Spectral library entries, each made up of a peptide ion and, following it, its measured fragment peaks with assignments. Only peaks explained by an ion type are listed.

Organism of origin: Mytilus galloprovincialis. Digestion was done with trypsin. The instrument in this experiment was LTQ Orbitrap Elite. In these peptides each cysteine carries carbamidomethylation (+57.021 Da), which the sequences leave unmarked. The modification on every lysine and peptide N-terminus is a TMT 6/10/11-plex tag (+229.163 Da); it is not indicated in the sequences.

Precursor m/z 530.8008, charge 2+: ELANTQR
101.070 / 11 imm Q
158.092 / 10 y_1-NH3+
175.119 / 67 y_1+
230.170 / 73 cleaved tag
286.151 / 12 y_2-NH3+
303.177 / 10 y_2+
331.218 / 24 a_1+
359.213 / 54 b_1+
387.198 / 11 y_3-NH3+
404.225 / 10 y_3+
444.301 / 9 a_2+
472.297 / 59 b_2+
501.242 / 19 y_4-NH3+
543.334 / 83 b_3+
589.305 / 27 y_5+
657.376 / 100 b_4+
702.389 / 62 y_6+
730.429 / 18 a_5+
740.407 / 11 b_5-H2O+
758.423 / 25 b_5+
Confidence in the match: very high, 99%

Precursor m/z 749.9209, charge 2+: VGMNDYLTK
136.076 / 5 imm Y
230.170 / 100 cleaved tag
301.243 / 22 a_1+
329.239 / 15 b_1+
376.276 / 24 y_1+
386.259 / 13 b_2+
418.139 / 5 internal-GMND
477.323 / 23 y_2+
489.306 / 7 a_3+
517.299 / 9 b_3+
590.407 / 12 y_3+
631.342 / 9 b_4+
746.370 / 63 b_5+
753.470 / 23 y_4+
868.494 / 5 y_5+
881.442 / 8 a_6+
909.436 / 26 b_6+
982.541 / 12 y_6+
994.517 / 7 a_7+
1022.515 / 20 b_7+
1113.575 / 6 y_7+
1170.601 / 22 y_8+
1498.834 / 18 precursor+
Confidence in the match: very high, 99%

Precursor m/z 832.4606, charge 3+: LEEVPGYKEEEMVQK
136.075 / 6 imm Y
230.170 / 100 cleaved tag
315.259 / 11 a_1+
343.254 / 10 b_1+
376.275 / 21 y_1+
472.295 / 19 b_2+
504.334 / 15 y_2+
573.347 / 13 a_3+
601.339 / 71 b_3+
603.401 / 8 y_3+
672.416 / 15 a_4+
700.407 / 39 b_4+
734.441 / 14 y_4+
863.486 / 9 y_5+
992.526 / 12 y_6+
1017.534 / 8 b_7+
1121.561 / 11 y_7+
1795.958 / 12 y_11+
Confidence in the match: very high, 99%

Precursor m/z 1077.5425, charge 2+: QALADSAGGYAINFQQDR
136.076 / 11 imm Y
175.119 / 33 y_1+
230.170 / 57 cleaved tag
330.234 / 21 a_1+
358.229 / 47 b_1+
401.271 / 11 a_2+
429.266 / 40 b_2+
514.356 / 14 a_3+
529.237 / 10 y_4-NH3+
542.350 / 27 b_3+
693.330 / 12 y_5+
728.413 / 18 b_5+
790.351 / 11 y_6-NH3+
815.451 / 11 b_6+
886.479 / 13 b_7+
1000.529 / 20 b_9+
1163.580 / 12 b_10+
1234.626 / 18 b_11+
1268.598 / 31 y_11+
1426.673 / 100 y_13+
1541.683 / 22 y_14+
1612.721 / 26 y_15+
1725.801 / 37 y_16+
Confidence in the match: very high, 99%

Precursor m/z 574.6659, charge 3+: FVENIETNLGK
230.171 / 9 cleaved tag
376.276 / 11 y_1+
377.238 / 9 b_1+
433.296 / 44 y_2+
476.308 / 14 b_2+
546.383 / 14 y_3+
605.349 / 24 b_3+
691.395 / 11 a_4+
719.394 / 100 b_4+
832.478 / 19 b_5+
961.513 / 38 b_6+
Confidence in the match: very high, 99%

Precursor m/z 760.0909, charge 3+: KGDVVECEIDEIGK
230.170 / 87 cleaved tag
376.276 / 27 y_1+
433.297 / 78 y_2+
546.380 / 53 y_3+
675.422 / 39 y_4+
790.449 / 100 y_5+
858.541 / 18 b_4+
903.533 / 41 y_6+
929.616 / 11 a_5+
957.613 / 21 b_5+
1032.571 / 11 y_7+
1086.658 / 45 b_6+
1192.602 / 24 y_8+
1246.687 / 11 b_7+
1347.728 / 30 a_8+
1375.719 / 31 b_8+
1603.832 / 10 b_10+
Confidence in the match: very high, 99%